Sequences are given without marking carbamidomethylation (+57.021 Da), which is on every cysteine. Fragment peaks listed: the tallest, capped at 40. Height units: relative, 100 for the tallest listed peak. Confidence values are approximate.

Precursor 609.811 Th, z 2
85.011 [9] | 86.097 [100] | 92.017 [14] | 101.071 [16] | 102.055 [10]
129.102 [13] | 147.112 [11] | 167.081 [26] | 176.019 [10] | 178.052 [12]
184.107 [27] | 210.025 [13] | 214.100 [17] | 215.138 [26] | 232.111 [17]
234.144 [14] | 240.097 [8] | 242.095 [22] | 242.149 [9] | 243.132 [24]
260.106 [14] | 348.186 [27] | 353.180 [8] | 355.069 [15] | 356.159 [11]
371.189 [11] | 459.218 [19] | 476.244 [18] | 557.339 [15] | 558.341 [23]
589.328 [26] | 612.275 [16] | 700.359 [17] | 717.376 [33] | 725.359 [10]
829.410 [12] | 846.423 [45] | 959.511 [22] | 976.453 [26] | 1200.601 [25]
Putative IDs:
#1 QMIEQLQNSK, 99%
Elemental formula: C50H87N15O18S
Calculated monoisotopic mass: 1217.6074 Da
From protein: Tuftelin (TUFT1, Q9NNX1)
Location: 304-313
Precursor neutral mass: 1217.607 Da
Residues whose order the peaks leave open: Q1-M2, E4-Q5
Matched peaks: 147.112 y1 | 234.144 y2 | 348.186 y3 | 476.244 y4 | 589.328 y5 | 846.423 y7 | 959.511 y8 | 260.106 b2 | 129.102 y1-H2O | 459.218 y4-NH3 | 700.359 y6-NH3 | 242.095 b2-H2O | 356.159 b3-NH3 | 612.275 b5-H2O | 725.359 b6-H2O | 101.071 a1 | 232.111 a2 | 215.138 int(IE-CO) | 242.149 int(QL) | 243.132 int(IE) | 353.180 int(IEQ-H2O) | 371.189 int(IEQ) | 86.097 imm L/I | 102.055 imm E

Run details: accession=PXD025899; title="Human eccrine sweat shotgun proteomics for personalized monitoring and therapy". This one is from Homo sapiens. Sample conditions: material: eccrine sweat; clinical group: healthy. For digestion, trypsin was used. Instrument = Q Exactive Plus. Fragment peaks have been charge-reduced to 1+ wherever their charge could be determined.